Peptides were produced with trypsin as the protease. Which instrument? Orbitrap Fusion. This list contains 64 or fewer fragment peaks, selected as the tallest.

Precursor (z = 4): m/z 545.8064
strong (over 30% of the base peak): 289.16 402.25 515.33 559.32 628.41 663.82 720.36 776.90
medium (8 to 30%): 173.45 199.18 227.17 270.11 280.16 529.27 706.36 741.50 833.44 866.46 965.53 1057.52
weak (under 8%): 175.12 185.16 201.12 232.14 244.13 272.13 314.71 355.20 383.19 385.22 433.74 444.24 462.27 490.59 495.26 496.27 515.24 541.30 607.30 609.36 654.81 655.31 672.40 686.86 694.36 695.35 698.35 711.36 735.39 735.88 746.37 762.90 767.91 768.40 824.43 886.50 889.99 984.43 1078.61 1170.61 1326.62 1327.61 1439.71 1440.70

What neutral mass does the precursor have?
M = (m/z − 1.00728) × 4 = 2179.196 Da.

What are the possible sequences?
KDVIRENSDPGDIIILLGGR, probability 0.99

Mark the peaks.
175.12	y1+
232.14	y2+
289.16	y3+
402.25	y4+
515.33	y5+
628.41	y6+
314.71	y6++
741.50	y7+
244.13	b2+
1057.52	b9+
529.27	b9++
1326.62	b12+
663.82	b12++
1439.71	b13+
720.36	b13++
776.90	b14++
833.44	b15++
889.99	b16++
272.13	y3-NH3+
385.22	y4-NH3+
654.81	b12-H2O++
655.31	b12-NH3++
711.36	b13-H2O++
768.40	b14-NH3++
824.43	b15-H2O++
199.18	int II-CO
227.17	int II
270.11	int DPG
383.19	int PGDI
496.27	int PGDII
609.36	int PGDIII
1440.70	b13+ 13C

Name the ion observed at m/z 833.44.
The identity of the m/z 833.44 peak is b15++: the first 15 residues (KDVIRENSDPGDIII), charge 2+.

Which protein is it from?
Phosphoribosylformylglycinamidine synthase (ABID13_000083, A0AA41K4U2, Enterocloster citroniae), residues 433 to 452; it is shared, with other genes numbering 1.

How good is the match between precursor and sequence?
Against the calculated m/z of 545.8063, the error is +0.2 ppm.